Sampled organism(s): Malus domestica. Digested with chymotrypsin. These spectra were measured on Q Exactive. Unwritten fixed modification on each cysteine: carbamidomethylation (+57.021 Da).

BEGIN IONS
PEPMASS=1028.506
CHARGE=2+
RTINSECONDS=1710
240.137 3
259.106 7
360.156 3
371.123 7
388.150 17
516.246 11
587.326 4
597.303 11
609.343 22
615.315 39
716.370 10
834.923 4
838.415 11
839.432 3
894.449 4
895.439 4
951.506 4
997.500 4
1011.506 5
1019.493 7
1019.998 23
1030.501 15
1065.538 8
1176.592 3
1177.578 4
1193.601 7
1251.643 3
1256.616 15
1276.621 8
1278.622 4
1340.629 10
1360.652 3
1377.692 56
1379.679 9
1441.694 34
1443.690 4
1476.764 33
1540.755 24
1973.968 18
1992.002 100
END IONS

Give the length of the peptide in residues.
Its length is 18 residues.

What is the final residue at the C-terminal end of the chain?
Y = tyrosine.

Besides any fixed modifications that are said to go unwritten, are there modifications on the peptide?
Yes. On the peptide: oxidation on M8.

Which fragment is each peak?
609.343 is y5; 838.415 is y7 +ND; 951.506 is y8 +L; 1065.538 is y9 +N; 1193.601 is y10 +Q; 597.303 is y10^2; 1340.629 is y11 +M(+15.99); 1441.694 is y12 +T; 1540.755 is y13 +V; 834.923 is y14^2 +K; 259.106 is b3 +SGN; 388.150 is b4 +E; 516.246 is b5 +K; 615.315 is b6 +V; 716.370 is b7 +T; 894.449 is b16^2; 1176.592 is y10-NH3; 1377.692 is y12-CH4SO; 1476.764 is y13-CH4SO; 371.123 is b4-NH3; 360.156 is a4; 1019.493 is prec-H2O^2; 1019.998 is prec-NH3^2

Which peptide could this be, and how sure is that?
SGNEKVTM(+15.99)QNLNDRLASY, probability 0.99

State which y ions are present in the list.
y5, y7, y8, y9, y10, y11, y12, y13 and y14.

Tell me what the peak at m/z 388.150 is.
The m/z 388.150 peak is b4, meaning the first 4 residues (SGNE), charge 1+.

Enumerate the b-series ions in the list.
b3, b4, b5, b6, b7 and b16.

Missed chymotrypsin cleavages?
The sequence shows 2: after L11 and L15.